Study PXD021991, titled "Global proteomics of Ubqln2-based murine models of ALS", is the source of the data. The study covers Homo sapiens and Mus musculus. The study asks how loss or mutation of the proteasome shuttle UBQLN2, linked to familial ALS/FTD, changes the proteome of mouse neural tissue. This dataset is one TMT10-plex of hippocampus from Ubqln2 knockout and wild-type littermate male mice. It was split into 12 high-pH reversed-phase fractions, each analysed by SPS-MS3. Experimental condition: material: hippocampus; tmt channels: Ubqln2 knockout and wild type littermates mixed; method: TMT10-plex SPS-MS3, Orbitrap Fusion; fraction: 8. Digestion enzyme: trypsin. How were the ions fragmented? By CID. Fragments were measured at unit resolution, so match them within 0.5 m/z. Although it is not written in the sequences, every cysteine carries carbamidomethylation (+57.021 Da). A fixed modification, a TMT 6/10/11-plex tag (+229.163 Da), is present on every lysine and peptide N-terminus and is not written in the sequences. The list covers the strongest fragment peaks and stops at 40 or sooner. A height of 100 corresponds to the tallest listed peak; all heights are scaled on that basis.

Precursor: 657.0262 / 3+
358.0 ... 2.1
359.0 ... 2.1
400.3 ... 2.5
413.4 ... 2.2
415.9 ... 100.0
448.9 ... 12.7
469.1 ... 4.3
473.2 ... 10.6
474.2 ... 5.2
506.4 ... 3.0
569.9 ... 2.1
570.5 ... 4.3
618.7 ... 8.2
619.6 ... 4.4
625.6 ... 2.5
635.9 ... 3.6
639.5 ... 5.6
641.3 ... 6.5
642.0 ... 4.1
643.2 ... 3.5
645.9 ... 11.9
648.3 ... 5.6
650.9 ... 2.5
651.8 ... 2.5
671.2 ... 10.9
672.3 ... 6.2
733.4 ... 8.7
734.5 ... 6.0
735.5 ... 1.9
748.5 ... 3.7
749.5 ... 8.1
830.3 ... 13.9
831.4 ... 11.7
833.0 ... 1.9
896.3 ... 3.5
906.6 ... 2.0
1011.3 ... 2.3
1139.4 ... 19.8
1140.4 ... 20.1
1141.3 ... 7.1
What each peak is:
- y_2, 473.2
- y_4, 733.4
- y_5, 830.3
- y_5++, 415.9
- b_4, 671.2
- b_7, 896.3
- b_7++, 448.9
- b_8, 1011.3
- b_9, 1139.4
- b_10++, 618.7
- precursor-H2O+++, 650.9
- b_4 isotope, 672.3
Possible identities:
1) ALPCPGADQPPYPK [high]
PTMs: only the fixed ones; Formula: C84[13C]8H143N19[15N]2O24S; Precursor mass error: +1.2 ppm; Explained intensity: 59%; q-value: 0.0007; Species: Mus musculus; Residues the ladder does not order: A1-C4, P5-A7, P11-Y12, P13-K14